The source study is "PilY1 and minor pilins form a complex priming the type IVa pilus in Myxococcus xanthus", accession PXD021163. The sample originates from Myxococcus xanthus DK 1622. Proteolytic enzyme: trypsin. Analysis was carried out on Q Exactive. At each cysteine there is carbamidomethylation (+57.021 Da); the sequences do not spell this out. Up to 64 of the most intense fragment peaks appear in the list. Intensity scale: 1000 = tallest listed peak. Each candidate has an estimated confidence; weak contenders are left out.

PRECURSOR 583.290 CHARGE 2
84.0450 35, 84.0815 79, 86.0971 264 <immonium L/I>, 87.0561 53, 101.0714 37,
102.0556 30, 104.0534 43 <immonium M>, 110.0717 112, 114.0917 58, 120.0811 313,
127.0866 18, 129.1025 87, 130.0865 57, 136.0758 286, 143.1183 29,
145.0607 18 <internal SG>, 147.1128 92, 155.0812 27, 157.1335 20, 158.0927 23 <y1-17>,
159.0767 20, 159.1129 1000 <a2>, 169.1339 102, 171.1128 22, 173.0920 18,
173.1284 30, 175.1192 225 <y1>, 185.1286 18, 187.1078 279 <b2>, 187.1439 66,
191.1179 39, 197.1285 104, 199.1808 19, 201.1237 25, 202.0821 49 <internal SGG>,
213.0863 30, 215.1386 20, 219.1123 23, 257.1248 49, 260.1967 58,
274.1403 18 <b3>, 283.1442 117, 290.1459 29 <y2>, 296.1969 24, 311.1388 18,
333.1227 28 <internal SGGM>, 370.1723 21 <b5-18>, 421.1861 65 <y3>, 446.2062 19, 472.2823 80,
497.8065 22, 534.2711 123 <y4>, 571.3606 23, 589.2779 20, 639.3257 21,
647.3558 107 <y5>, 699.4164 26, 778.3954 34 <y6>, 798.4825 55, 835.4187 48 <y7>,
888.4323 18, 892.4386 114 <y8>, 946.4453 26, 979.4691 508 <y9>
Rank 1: SVSGGMLLMDR
How sure: 99%
Other possibilities: none close
PTMs: none
Formula: C47H84N14O16S2
Monoisotopic mass: 1164.5631 Da
Backbone bonds with an ion: 9 of 10
Source protein: Bifunctional purine biosynthesis protein PurH (purH, Q1D898)
Position in protein: 370-380
Protein's organism: Myxococcus xanthus
Precursor neutral mass: 1164.565 Da
Stretches of unproven order: S1-V2